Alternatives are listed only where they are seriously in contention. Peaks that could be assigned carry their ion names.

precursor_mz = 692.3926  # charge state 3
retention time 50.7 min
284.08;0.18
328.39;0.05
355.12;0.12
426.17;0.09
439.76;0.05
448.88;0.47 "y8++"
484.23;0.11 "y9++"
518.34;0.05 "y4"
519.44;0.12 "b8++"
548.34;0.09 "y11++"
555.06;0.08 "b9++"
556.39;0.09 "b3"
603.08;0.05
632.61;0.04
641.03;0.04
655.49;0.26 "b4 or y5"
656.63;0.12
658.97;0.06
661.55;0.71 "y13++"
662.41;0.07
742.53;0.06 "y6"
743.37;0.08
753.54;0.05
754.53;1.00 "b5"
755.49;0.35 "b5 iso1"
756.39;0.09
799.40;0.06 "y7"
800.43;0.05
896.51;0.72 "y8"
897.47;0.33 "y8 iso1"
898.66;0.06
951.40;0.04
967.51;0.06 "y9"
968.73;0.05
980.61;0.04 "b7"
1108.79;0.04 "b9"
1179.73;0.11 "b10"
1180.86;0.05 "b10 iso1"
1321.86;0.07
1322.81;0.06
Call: [+229.1629]-VQVVVPEGAAPGSHMLVR
Certainty: near certain, 99%
Other candidates: -
PTMs: a TMT 6/10/11-plex tag on the N-terminus | Calculated monoisotopic mass: 2074.1560 Da | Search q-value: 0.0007 | Protein match: Altered inheritance of mitochondria protein 24, mitochondrial (PECAL_5P26750, A0A8J2X2B5) | Position in protein: 2-19

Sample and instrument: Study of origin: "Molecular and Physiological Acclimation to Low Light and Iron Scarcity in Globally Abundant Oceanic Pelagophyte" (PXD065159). Sample from Pelagomonas calceolata. Recorded for this sample: strain: CCMP1756; material: cells; medium: Aquil synthetic seawater; mixed conditions: iron replete, deplete and resupply at high and low light, day and night, plus pooled reference; fraction: 3. Protease used: trypsin. The fragmentation method was CID, and the measurements were made on LTQ Orbitrap Velos. Expect fragment mass errors of up to 0.5 m/z.